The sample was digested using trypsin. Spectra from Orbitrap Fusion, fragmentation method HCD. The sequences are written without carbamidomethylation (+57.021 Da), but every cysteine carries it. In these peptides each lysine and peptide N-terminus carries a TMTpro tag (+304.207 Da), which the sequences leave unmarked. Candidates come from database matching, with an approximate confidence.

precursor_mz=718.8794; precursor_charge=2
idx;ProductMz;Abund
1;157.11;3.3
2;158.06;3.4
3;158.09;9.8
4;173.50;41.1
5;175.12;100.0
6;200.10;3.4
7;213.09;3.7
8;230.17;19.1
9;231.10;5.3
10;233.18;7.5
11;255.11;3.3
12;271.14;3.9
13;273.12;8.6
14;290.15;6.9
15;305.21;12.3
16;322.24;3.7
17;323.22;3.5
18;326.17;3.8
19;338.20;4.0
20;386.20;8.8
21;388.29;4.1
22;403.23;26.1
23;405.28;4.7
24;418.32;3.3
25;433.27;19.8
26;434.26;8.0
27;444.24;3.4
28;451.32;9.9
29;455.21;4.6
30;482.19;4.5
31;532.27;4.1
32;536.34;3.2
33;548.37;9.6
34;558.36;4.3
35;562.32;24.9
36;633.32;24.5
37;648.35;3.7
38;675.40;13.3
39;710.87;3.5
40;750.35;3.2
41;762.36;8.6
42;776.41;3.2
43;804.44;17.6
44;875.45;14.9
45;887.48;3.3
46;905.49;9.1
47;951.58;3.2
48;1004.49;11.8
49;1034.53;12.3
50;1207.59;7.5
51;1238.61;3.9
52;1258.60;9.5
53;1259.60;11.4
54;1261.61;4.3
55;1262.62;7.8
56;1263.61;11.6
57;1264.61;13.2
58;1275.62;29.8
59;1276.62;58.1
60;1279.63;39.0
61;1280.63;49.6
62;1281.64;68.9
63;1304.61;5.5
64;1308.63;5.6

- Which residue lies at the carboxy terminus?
  Arginine, i.e. R.

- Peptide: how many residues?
  It contains 9 residues.

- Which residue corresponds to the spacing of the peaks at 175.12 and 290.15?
  It works out to 115.03, which fits aspartate (D) (residue mass 115.03).

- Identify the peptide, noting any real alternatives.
  QELETELDR
Reliability: very high

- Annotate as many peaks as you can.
    175.12 y1
  290.15 y2
  403.23 y3
  532.27 y4
  633.32 y5
  762.36 y6
  875.45 y7
  1004.49 y8
  433.27 b1
  562.32 b2
  675.40 b3
  804.44 b4
  905.49 b5
  1034.53 b6
  157.11 y1-18
  158.09 y1-17
  273.12 y2-17
  386.20 y3-17
  887.48 b5-18
  405.28 a1
  305.21 cleaved tag